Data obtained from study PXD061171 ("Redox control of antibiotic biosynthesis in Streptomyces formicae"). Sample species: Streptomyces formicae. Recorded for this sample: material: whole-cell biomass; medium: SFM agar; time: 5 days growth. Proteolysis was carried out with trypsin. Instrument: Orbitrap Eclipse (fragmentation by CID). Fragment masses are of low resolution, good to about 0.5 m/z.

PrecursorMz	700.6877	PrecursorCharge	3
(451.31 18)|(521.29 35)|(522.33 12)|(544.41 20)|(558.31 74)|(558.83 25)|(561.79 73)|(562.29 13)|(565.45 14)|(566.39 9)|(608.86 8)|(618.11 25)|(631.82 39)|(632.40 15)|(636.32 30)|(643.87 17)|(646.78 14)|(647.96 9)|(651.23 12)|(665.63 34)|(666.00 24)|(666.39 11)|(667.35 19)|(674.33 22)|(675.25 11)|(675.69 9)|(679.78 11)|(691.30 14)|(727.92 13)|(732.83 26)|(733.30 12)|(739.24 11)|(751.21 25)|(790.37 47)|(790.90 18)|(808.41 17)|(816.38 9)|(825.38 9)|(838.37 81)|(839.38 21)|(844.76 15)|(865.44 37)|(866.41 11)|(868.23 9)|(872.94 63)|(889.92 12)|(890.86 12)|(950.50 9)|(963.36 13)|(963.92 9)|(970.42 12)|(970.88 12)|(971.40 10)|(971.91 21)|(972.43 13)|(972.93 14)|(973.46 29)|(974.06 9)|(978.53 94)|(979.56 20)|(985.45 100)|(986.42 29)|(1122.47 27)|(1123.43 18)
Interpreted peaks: 521.29 is y4, 636.32 is y5 +D, 751.21 is y6 +D, 838.37 is y7 +S, 985.45 is y8 +F, 1122.47 is y9 +H, 561.79 is y9 2+, 646.78 is y11 2+ +GL, 825.38 is y14 2+ +NEL, 808.41 is b4, 865.44 is b5 +G, 978.53 is b6 +L, 558.31 is b7 2+ +H, 631.82 is b8 2+ +F, 732.83 is b10 2+ +SD, 790.37 is b11 2+ +D, 889.92 is b13 2+ +QA, 963.92 is b14 2+ +F, 667.35 is a3, 522.33 is y4 13C, 839.38 is y7 13C, 866.41 is b5 13C, 979.56 is b6 13C, 986.42 is y8 13C, 1123.43 is y9 13C
Candidate sequences:
* (tmtpro)-FNELGLHFSDDQAFR (0.99)
Elemental formula: C89[13C]7H139N23[15N]2O28; Calculated mass: 2099.0397 Da; Precursor error: +0.8 ppm; Intensity explained: 59%; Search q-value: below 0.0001; Species: Streptomyces formicae; Order not shown by the fragments: N2-L4, Q12-A13